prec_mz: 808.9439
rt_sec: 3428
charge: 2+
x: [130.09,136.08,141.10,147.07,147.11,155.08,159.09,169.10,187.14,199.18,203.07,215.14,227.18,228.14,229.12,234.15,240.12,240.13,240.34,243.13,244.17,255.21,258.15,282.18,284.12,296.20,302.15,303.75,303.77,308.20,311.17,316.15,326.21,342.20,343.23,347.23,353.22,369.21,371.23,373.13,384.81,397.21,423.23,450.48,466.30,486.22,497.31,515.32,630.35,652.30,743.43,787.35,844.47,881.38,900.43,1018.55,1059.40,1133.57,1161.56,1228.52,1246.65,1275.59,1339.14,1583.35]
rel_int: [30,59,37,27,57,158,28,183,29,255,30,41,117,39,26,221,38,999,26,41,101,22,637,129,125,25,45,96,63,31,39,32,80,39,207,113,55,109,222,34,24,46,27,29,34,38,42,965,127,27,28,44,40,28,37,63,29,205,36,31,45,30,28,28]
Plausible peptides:
* GSLLIDSSTIDPAISK | high, 99%
Modifications: none
Chemical formula: C70H121N17O26
Intensity explained: 79%
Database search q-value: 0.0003
Protein's organism: Equus caballus
Assignments:
m/z 130.09: y1-NH3
m/z 141.10: int PA-CO
m/z 147.11: y1
m/z 169.10: int PA
m/z 187.14: int TI-CO
m/z 199.18: int LL-CO
m/z 203.07: int DS
m/z 215.14: int TI
m/z 227.18: int LL
m/z 229.12: int ID
m/z 234.15: y2
m/z 240.13: b3-H2O
m/z 258.15: b3
m/z 282.18: int PAI
m/z 284.12: int DPA
m/z 316.15: int IDS
m/z 342.20: int LID
m/z 343.23: a4
m/z 347.23: y3
m/z 353.22: b4-H2O
m/z 369.21: int PAIS
m/z 371.23: b4
m/z 397.21: int IDPA
m/z 466.30: b5-H2O
m/z 497.31: y5-H2O
m/z 515.32: y5
m/z 630.35: y6
m/z 743.43: y7
m/z 844.47: y8
m/z 1018.55: y10
m/z 1133.57: y11
m/z 1246.65: y12

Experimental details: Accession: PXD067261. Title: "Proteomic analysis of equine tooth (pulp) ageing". The sample derives from Equus caballus. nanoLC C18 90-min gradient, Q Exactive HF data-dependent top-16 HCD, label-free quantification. Recorded for this sample: material: dental pulp of cheek tooth; extract: guanidine hydrochloride extract. enzyme=trypsin. Mass spectrometer: Q Exactive HF.